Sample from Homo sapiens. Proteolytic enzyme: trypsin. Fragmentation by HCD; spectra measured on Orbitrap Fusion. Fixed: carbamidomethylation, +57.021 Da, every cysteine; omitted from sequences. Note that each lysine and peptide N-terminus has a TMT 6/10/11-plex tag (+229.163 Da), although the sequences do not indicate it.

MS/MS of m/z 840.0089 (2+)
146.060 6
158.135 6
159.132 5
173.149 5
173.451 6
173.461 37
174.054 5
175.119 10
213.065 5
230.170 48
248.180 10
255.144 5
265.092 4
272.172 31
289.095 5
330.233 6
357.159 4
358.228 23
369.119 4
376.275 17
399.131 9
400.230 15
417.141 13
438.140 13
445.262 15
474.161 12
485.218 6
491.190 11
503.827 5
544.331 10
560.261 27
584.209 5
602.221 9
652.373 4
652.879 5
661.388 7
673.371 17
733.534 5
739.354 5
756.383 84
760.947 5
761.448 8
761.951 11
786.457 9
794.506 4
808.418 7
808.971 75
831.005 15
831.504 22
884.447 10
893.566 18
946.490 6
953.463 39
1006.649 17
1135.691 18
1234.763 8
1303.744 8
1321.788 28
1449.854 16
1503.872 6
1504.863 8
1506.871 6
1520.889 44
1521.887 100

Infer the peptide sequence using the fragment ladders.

The precursor has m/z 840.0089 and charge 2+, which gives a neutral mass of 1678.003 Da.

Here is the y series, read from the C-terminus and starting from water plus a proton (19.018):
y1 376.275: +357.257 = K(+229.16)
y2 733.534: +357.259 = K(+229.16)
y3 893.566: +160.032 = C(+57.02)
y4 1006.649: +113.083 = L/I
y5 1135.691: +129.042 = E
y6 1234.763: +99.072 = V
y7 1321.788: +87.025 = S
Spacing between the final y ion and MH+: 357.22 = Q with the terminal +229.16

Stepping through the b ions from the N-terminus, beginning from a proton (1.007):
b1 358.228: +357.221 = Q with the terminal +229.16
b2 445.262: +87.034 = S
b3 544.331: +99.069 = V
b4 673.371: +129.040 = E
b5 786.457: +113.086 = L/I
b6 946.490: +160.033 = C(+57.02)
b7 1303.744: +357.254 = K(+229.16)
What remains between the final b ion and the whole peptide (MH+, less water)? 357.26 = K(+229.16)

With a calculated mass of 1678.006 Da, QSVELCKK is the matched peptide. Caveat: nothing in these steps tells L from I.

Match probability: 99%
Peaks accounted for:
m/z 230.17: cleaved tag
m/z 330.23: a1
m/z 358.23: b1
m/z 376.28: y1
m/z 445.26: b2
m/z 503.83: y4²⁺
m/z 544.33: b3
m/z 652.37: b7²⁺
m/z 652.88: y7-NH3²⁺
m/z 673.37: b4
m/z 733.53: y2
m/z 786.46: b5
m/z 831.01: precursor-H2O²⁺
m/z 831.50: precursor-NH3²⁺
m/z 893.57: y3
m/z 946.49: b6
m/z 1006.65: y4
m/z 1135.69: y5
m/z 1234.76: y6
m/z 1303.74: b7
m/z 1321.79: y7